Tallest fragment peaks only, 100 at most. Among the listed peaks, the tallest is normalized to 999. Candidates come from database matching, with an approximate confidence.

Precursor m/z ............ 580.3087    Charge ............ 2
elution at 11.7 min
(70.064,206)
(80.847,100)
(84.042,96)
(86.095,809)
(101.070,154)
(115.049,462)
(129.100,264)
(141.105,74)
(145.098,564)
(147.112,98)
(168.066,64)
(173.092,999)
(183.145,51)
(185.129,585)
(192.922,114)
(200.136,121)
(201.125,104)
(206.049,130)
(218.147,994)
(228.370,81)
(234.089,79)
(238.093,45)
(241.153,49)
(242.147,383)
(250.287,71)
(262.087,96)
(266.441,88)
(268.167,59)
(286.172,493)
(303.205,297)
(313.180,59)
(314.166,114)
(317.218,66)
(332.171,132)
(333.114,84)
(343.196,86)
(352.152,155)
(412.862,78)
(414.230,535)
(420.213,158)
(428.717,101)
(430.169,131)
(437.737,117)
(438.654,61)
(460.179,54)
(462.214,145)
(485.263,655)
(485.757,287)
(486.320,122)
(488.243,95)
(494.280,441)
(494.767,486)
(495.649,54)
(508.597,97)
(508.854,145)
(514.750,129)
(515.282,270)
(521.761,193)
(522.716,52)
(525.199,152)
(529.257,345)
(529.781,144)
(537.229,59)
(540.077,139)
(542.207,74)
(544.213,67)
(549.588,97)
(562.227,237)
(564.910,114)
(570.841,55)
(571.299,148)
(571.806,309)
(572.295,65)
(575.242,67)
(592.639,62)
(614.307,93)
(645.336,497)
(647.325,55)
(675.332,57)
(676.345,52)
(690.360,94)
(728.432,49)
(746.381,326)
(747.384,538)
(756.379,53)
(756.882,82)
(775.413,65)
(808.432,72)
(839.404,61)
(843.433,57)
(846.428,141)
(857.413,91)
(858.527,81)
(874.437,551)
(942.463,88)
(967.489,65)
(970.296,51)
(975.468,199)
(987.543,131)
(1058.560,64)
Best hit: TALQTC[+57.0215]PAVAK
Estimated confidence: very high, 99%
Mods: carbamidomethylation on C6 | Mass error: -3.3 ppm | Matched intensity: 55% | Cleavages seen: 8 of 10 | Measured neutral mass: 1158.603 Da
Annotated peaks:
- 173.092: b2+
- 218.147: y2+
- 86.095: immonium L/I
- 485.263: y9-H2O++
- 185.129: internal AL
- 145.098: a2+
- 874.437: y8+
- 414.230: b4+
- 645.336: y6+
- 286.172: b3+
- 242.147: internal LQ
- 746.381: y7+
- 571.806: precursor-NH3++
- 485.757: y9-NH3++
- 515.282: b5+
- 129.100: y1-H2O+
- 70.064: immonium P
- 101.070: immonium Q
- 571.299: precursor-H2O++
- 529.781: y10++
- 987.543: y9+
- 200.136: y2-H2O+
- 201.125: y2-NH3+
- 428.717: y8-H2O++
- 147.112: y1+
- 857.413: y8-NH3+
- 942.463: b9+
- 343.196: internal LQT
- 317.218: y3+
- 1058.560: y10+
- 268.167: b3-H2O+

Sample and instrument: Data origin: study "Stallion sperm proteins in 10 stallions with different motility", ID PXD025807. The sample material stems from Equus caballus. Experimental condition: material: spermatozoa; method: reversed-phase UHPLC, positive ESI, Q-TOF, auto MS/MS, label-free. The digest was prepared with trypsin. Fragmentation was done with CID.